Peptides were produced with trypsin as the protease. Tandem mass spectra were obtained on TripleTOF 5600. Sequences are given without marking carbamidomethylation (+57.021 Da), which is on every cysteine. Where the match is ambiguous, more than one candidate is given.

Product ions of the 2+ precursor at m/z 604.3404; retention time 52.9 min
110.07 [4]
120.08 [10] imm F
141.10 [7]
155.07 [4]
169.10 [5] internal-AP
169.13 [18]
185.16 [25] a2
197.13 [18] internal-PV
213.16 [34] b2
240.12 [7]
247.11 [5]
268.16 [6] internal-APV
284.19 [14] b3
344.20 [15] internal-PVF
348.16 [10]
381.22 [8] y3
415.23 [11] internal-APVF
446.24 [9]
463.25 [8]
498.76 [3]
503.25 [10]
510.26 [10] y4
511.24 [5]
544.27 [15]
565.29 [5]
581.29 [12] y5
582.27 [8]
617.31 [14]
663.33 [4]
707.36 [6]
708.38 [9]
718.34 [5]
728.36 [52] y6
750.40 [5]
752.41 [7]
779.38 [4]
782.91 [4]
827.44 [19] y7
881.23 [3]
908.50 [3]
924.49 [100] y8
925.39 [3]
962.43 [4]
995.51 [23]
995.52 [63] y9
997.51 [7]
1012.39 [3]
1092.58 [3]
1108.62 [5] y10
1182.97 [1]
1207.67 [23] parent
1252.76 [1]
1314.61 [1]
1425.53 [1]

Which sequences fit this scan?
VIAPVFAEYAK
Assignment confidence: firm
Other possibilities: none in contention

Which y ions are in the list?
y3, y4, y5, y6, y7, y8, y9 and y10.

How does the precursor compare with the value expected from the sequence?
Calculated m/z 604.3397 implies an error of +1.1 ppm.